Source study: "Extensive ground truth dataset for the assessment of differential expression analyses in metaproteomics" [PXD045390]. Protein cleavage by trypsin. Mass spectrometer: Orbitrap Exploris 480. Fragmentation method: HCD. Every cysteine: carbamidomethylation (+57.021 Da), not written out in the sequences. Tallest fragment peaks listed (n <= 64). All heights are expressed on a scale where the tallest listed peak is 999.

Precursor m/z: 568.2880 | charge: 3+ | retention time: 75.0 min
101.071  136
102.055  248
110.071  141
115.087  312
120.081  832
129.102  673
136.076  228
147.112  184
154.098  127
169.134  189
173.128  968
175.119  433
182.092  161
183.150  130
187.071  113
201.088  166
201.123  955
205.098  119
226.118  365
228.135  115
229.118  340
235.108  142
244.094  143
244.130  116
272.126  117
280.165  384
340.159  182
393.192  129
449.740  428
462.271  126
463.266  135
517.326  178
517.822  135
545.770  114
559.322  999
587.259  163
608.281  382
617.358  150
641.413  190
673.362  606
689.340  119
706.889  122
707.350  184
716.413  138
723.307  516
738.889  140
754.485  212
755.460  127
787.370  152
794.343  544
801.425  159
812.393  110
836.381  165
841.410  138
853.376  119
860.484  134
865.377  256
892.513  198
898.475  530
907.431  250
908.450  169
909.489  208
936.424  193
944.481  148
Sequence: SLFGGGAGGTPQNPSSLR, probable, 90%
Intensity explained: 42%
Bond coverage: 7 of 17
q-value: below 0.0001
Observed mass: 1701.842 Da
Stretches of unproven order: S1-L2, F3-T10, S15-L17
Peak annotations:
- 175.119: y1 +R
- 462.271: y4 +SSL
- 559.322: y5 +P
- 280.165: y5^2+
- 673.362: y6 +N
- 801.425: y7 +Q
- 898.475: y8 +P
- 449.740: y8^2+
- 201.123: b2 +SL
- 787.370: b10-H2O
- 173.128: a2
- 272.126: int(PSS)
- 340.159: int(PQN)
- 101.071: imm. Q
- 120.081: imm. F
Likely interfering peptide: GGINEVAEAAADSQSMR/3 at m/z 569.27, with b3 228.135, y3 393.192, y5 608.281, y6 723.307, y7 794.343, b9 841.410, y9 936.424